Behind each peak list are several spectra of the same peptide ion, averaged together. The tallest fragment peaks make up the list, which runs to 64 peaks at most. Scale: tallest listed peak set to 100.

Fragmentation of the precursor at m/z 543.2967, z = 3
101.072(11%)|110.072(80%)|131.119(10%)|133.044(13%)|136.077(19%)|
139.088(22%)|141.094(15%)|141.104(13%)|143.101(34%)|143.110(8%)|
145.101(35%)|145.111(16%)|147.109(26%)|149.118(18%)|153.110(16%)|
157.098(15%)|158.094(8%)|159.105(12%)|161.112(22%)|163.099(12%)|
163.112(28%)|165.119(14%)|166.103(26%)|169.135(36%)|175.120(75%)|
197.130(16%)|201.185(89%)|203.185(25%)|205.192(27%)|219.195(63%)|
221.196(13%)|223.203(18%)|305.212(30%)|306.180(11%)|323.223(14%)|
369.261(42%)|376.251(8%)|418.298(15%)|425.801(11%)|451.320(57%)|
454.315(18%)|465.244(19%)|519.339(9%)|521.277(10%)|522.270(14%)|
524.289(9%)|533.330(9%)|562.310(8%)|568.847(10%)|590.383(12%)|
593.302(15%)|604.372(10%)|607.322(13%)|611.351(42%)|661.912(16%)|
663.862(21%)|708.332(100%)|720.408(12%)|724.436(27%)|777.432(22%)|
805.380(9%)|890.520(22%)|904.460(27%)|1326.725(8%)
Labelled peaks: y1 +K[iTRAQ8plex] (451.320), y2 +C[Carbamidomethyl] (611.351), y2++ (306.180), y3 +L (724.436), b1 +[iTRAQ8plex]-C[Carbamidomethyl] (465.244), b2 +G (522.270), b3 +A (593.302), b4 +D (708.332), b5 +P (805.380), b6 +V (904.460), imm(C(cam)) (133.044), whole tag (305.212)
Proposed peptides:
- [iTRAQ8plex]-C[Carbamidomethyl]GADPVLC[Carbamidomethyl]K[iTRAQ8plex] - 99%
Share of listed intensity explained: 25%; Cleavages seen: 8 of 8; Source protein: Thiazole synthase (thiG, P30139); Residues: 130-138; Organism: Escherichia coli

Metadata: In terms of species, the sample is from Escherichia coli. Fragmentation mode: HCD.